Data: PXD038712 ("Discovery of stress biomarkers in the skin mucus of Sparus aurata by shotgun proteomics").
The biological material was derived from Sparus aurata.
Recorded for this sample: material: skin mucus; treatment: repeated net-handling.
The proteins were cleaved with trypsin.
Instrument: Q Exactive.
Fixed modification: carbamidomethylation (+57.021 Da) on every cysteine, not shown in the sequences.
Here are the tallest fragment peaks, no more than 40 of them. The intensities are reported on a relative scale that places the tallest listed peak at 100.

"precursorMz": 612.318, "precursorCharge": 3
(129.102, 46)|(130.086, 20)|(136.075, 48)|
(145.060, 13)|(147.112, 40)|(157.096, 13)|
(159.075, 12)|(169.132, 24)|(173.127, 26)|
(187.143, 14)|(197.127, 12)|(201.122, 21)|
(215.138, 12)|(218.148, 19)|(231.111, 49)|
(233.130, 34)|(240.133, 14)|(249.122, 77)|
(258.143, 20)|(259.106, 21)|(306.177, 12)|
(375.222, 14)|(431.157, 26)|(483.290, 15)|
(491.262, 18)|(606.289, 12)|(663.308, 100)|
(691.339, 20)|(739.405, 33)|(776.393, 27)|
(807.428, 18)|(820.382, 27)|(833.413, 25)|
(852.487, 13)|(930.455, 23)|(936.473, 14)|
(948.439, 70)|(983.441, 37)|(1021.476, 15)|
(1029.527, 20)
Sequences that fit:
* KPVSAQQLYECGVLDK (firm, 99%)
Molecular formula: C80H131N21O26S; Calculated mass: 1833.9295 Da; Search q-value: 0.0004; Organism: Sparus aurata; Residues whose order the peaks leave open: K1-A5, C11-V13, L14-D15
Fragment assignments:
y1-H2O	129.102
y1-NH3	130.086
immonium Y	136.075
y1	147.112
internal VSA-H2O	240.133
internal VSA	258.143
b6²⁺	306.177
y3	375.222
b5	483.290
y6	691.339
b7	739.405
y7	820.382
b8	852.487
y8	983.441